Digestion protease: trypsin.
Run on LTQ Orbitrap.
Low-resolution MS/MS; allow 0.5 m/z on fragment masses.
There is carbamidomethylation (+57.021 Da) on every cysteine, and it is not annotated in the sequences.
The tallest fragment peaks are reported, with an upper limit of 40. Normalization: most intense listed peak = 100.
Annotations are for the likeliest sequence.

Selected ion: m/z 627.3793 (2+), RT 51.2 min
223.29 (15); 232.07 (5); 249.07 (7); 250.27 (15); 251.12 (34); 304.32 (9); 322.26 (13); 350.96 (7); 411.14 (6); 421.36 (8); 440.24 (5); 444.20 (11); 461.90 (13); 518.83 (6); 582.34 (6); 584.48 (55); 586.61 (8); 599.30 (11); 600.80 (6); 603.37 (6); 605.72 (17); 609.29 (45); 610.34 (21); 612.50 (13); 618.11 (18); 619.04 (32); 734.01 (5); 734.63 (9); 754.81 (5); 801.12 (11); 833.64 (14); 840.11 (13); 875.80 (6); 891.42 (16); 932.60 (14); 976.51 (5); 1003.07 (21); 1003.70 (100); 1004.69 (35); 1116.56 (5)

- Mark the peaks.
  250.27 y2; 734.63 y6; 833.64 y7; 932.60 y8; 1003.70 y9; 251.12 b2; 322.26 b3; 421.36 b4; 603.37 y5-H2O; 304.32 b3-H2O; 223.29 a2

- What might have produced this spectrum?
  HIAVVLEEIPK[Label:13C(6)] 0.99

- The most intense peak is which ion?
  At m/z 1003.70 the ion is y9, which denotes the last 9 residues (AVVLEEIPK), charge 1+.

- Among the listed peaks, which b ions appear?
  b2, b3 and b4.

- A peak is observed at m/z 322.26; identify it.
  That's b3 at m/z 322.26, in other words the first 3 residues (HIA), charge 1+.